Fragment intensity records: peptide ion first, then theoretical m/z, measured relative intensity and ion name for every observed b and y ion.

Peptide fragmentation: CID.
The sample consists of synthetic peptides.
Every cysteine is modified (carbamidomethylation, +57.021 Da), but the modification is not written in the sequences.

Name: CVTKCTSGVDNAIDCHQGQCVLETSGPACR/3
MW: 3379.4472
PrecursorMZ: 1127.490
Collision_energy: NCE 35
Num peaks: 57
324.150 1 y6^2
335.150 3 y2
361.154 7 b3
447.694 9 b8^2
497.228 7 b9^2
503.239 9 y4
554.742 4 b10^2
560.261 14 y5
625.287 6 y11^2
647.293 19 y6
689.316 3 y12^2
703.824 3 b13^2
717.827 4 y13^2
748.341 33 y7
750.327 14 b6
761.337 9 b14^2
781.856 12 y14^2
850.386 9 y15^2
877.383 55 y8
894.381 14 b8
909.882 16 b16^2
930.401 65 y16^2
973.911 30 b17^2
987.914 17 y17^2
990.467 36 y9
993.449 20 b9
1044.456 16 y18^2
1066.451 22 b19^2
1089.536 26 y10
1108.476 100 b10
1136.996 30 y20^2
1146.467 1 b20^2
1194.510 36 y21^2
1196.001 28 b21^2
1222.519 10 b11
1244.044 12 y22^2
1249.566 25 y11
1272.555 41 y23^2
1293.556 7 b12
1316.071 32 y24^2
1366.595 41 y25^2
1367.588 14 b24^2
1377.625 17 y12
1406.640 6 b13
1411.104 3 b25^2
1434.646 61 y13
1439.615 4 b26^2
1446.610 38 y26^2
1510.657 10 y27^2
1521.667 33 b14
1523.660 3 b28^2
1561.181 1 y28^2
1562.705 19 y14
1603.675 4 b29^2
1699.764 12 y15
1818.757 6 b16
1859.795 7 y16

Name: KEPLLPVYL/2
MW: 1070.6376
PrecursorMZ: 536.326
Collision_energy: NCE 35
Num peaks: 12
258.145 2 b2
295.165 38 y2
339.713 2 b6^2
389.247 4 b7^2
468.282 10 b4
470.779 73 b8^2
491.286 98 y4
581.366 100 b5
604.370 11 y5
777.487 53 b7
814.507 10 y7
940.550 26 b8

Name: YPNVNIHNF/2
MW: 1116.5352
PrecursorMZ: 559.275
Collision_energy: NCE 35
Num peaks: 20
166.086 6 y1
261.123 8 b2
280.129 12 y2
322.661 1 y5^2
375.166 6 b3
417.188 19 y3
419.714 16 b7^2
429.217 4 y7^2
474.235 10 b4
476.735 100 b8^2
477.743 93 y8^2
530.272 18 y4
588.278 3 b5
644.315 27 y5
701.362 9 b6
743.383 10 y6
838.421 27 b7
857.426 22 y7
952.464 16 b8
954.479 5 y8

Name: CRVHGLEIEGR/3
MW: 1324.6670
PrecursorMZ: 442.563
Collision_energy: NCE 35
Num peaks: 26
175.119 3 y1
232.140 50 y2
237.637 3 y4^2
277.137 32 b4^2
302.158 4 y5^2
305.648 75 b5^2
317.139 5 b2
358.701 4 y6^2
361.183 40 y3
362.190 69 b6^2
387.211 3 y7^2
416.207 11 b3
426.711 90 b7^2
455.741 4 y8^2
474.267 70 y4
483.253 25 b8^2
505.275 2 y9^2
547.774 30 b9^2
553.266 40 b4
576.285 4 b10^2
603.310 100 y5
610.288 25 b5
716.394 14 y6
723.372 6 b6
773.415 31 y7
852.414 6 b7

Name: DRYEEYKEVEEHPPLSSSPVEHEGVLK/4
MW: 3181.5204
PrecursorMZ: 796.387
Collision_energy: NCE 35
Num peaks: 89
260.197 3 y2
272.135 2 b2
328.819 2 b7^3
341.698 4 y6^2
359.265 4 y3
365.533 2 y10^3
371.833 2 b8^3
404.856 2 b9^3
406.219 3 y7^2
416.287 8 y4
423.554 2 y12^3
428.677 2 b6^2
435.199 3 b3
455.753 4 y8^2
461.249 2 y13^3
490.884 1 b11^3
492.725 3 b7^2
504.280 44 y9^2
525.951 6 y15^3
536.571 7 b12^3
545.329 10 y5
547.796 12 y10^2
557.246 7 b8^2
564.241 12 b4
568.922 4 b13^3
571.637 5 y16^3
591.312 4 y11^2
601.272 6 b14^3
606.780 8 b9^2
614.651 4 y17^3
634.828 5 y12^2
638.967 14 b15^3
657.665 15 y18^3
667.978 19 b16^3
671.302 9 b10^2
682.388 36 y6
691.370 28 y13^2
693.284 28 b5
696.988 7 b17^3
725.999 12 b18^3
733.702 14 y20^3
735.823 12 b11^2
739.896 14 y14^2
758.350 5 b19^3
776.401 8 y21^3
788.422 100 y15^2
804.352 42 b12^2
811.431 29 y7
830.755 25 y22^3
834.387 10 b21^3
852.879 15 b13^2
856.347 16 b6
856.952 18 y16^2
873.769 11 y23^3
880.073 12 b22^3
901.405 9 b14^2
910.499 19 y8
916.784 7 y24^3
921.473 5 y17^2
923.088 26 b23^3
942.095 27 b24^3
957.947 8 b15^2
971.138 7 y25^3
975.118 50 b25^3
984.442 12 b7
985.995 13 y18^2
1001.463 25 b16^2
1007.552 60 y9
1012.812 48 b26^3
1023.172 4 y26^3
1035.529 18 y19^2
1044.979 9 b17^2
1088.495 43 b18^2
1094.584 14 y10
1100.050 15 y20^2
1113.485 8 b8
1137.021 1 b19^2
1164.098 4 y21^2
1181.616 5 y11
1186.556 8 b20^2
1212.553 2 b9
1245.629 2 y22^2
1251.077 12 b21^2
1268.648 6 y12
1341.596 5 b10
1470.638 3 b11
1478.785 2 y14
1575.838 2 y15
1607.697 4 b12

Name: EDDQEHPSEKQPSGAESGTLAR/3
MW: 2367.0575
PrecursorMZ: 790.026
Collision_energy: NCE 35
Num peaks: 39
359.240 2 y3
460.288 2 y4
474.741 1 y10^2
488.162 1 b4
517.309 9 y5
523.267 54 y11^2
587.297 3 y12^2
598.247 3 b10^2
604.341 21 y6
617.205 4 b5
651.344 9 y13^2
662.276 30 b11^2
710.802 5 b12^2
715.865 4 y14^2
733.384 21 y7
754.264 34 b6
759.381 9 y15^2
782.829 2 b14^2
804.421 8 y8
807.908 84 y16^2
818.348 7 b15^2
851.317 1 b7
861.442 25 y9
876.437 20 y17^2
882.869 9 b16^2
926.385 5 b17^2
938.349 1 b8
940.958 8 y18^2
948.474 17 y10
954.896 1 b18^2
1004.988 3 y19^2
1045.527 100 y11
1061.962 1 b20^2
1062.501 4 y20^2
1067.391 7 b9
1173.586 5 y12
1195.486 14 b10
1323.545 5 b11
1517.755 1 y15

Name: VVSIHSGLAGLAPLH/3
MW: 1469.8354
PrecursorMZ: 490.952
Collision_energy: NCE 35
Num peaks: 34
156.077 4 y1
183.610 11 y3^2
199.144 9 b2
269.161 2 y2
275.671 7 y5^2
304.182 11 y6^2
339.700 17 y7^2
340.690 2 b7^2
366.214 33 y3
396.242 3 y8^2
397.232 6 b8^2
399.260 4 b4
424.753 10 y9^2
432.751 22 b9^2
437.251 58 y4
461.261 13 b10^2
468.269 12 y10^2
517.803 22 b11^2
536.319 4 b5
550.335 14 y5
553.322 19 b12^2
593.341 4 y12^2
601.848 7 b13^2
607.356 39 y6
623.351 1 b6
636.857 100 y13^2
658.390 4 b14^2
678.393 8 y7
680.373 1 b7
686.391 11 y14^2
793.457 12 b8
864.494 9 b9
921.515 7 b10
935.531 4 y10

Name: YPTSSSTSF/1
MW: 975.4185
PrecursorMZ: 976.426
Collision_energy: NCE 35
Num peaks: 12
354.166 4 y3
362.171 37 b3
441.198 13 y4
449.203 39 b4
528.230 7 y5
536.235 78 b5
615.262 45 y6
623.267 43 b6
716.310 38 y7
724.315 66 b7
811.347 71 b8
813.362 100 y8

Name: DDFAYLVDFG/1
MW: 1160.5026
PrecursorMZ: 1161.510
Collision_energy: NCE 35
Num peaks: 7
550.287 1 y5
612.230 4 b5
713.350 2 y6
725.314 14 b6
824.383 31 b7
939.409 14 b8
1086.478 100 b9

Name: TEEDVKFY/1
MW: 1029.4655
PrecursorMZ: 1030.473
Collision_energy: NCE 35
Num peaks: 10
329.150 3 y2
360.140 3 b3
457.245 26 y3
475.167 11 b4
556.313 28 y4
574.235 32 b5
671.340 4 y5
702.330 9 b6
800.383 6 y6
849.399 100 b7

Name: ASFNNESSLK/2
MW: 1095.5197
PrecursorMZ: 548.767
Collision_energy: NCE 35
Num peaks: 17
260.197 4 y2
306.145 1 b3
347.229 12 y3
420.188 5 b4
434.261 19 y4
469.733 100 y8^2
513.249 32 y9^2
534.231 4 b5
563.304 14 y5
663.273 5 b6
677.346 25 y6
750.305 2 b7
791.389 47 y7
837.337 2 b8
938.458 28 y8
950.421 5 b9
1025.490 1 y9

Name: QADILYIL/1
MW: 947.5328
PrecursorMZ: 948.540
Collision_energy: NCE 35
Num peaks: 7
315.130 1 b3
428.214 5 b4
541.298 12 b5
634.417 1 y5
704.361 46 b6
749.444 2 y6
817.445 100 b7

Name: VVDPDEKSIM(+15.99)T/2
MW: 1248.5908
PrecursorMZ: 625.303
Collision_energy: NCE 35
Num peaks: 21
199.144 19 b2
267.101 15 y2
314.171 49 b3
380.185 2 y3
411.224 1 b4
467.217 13 y4
468.721 38 y8^2
492.256 2 b9^2
526.251 100 b5
565.774 73 b10^2
575.768 6 y10^2
595.312 6 y5
655.293 10 b6
724.355 6 y6
783.388 3 b7
839.382 4 y7
870.420 3 b8
936.434 99 y8
983.504 31 b9
1051.461 93 y9
1130.540 2 b10

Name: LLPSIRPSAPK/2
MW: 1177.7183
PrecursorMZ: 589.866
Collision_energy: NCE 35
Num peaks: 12
227.175 4 b2
244.166 35 y2
315.203 5 y3
384.740 3 y7^2
402.235 2 y4
499.287 44 y5
516.814 3 b10^2
524.344 1 b5
680.445 63 b6
777.498 1 b7
864.530 11 b8
935.567 100 b9